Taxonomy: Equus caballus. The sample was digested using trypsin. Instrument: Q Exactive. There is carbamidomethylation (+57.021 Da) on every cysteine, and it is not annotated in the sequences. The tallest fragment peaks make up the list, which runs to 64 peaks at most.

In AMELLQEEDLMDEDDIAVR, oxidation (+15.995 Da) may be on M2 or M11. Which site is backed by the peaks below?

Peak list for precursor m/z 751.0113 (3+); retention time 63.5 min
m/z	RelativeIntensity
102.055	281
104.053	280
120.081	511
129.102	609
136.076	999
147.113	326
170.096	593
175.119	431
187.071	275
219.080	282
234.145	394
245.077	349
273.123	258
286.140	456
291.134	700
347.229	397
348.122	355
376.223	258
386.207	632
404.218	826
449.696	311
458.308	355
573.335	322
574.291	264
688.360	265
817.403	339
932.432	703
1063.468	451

Putting the modification on M2 matches b2 at 219.080, b3 at 348.122 and y9 at 1063.468; putting it on M11 does not. Site = M2; peptide = AM[+15.9949]ELLQEEDLMDEDDIAVR.

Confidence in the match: 0.99
Annotated peaks: 175.119 y1 +R; 458.308 y4 +IAV; 573.335 y5 +D; 688.360 y6 +D; 817.403 y7 +E; 932.432 y8 +D; 1063.468 y9 +M; 219.080 b2 +AM[+15.9949]; 348.122 b3 +E; 574.291 b5 +LL; 102.055 Imm-E; 104.053 Imm-M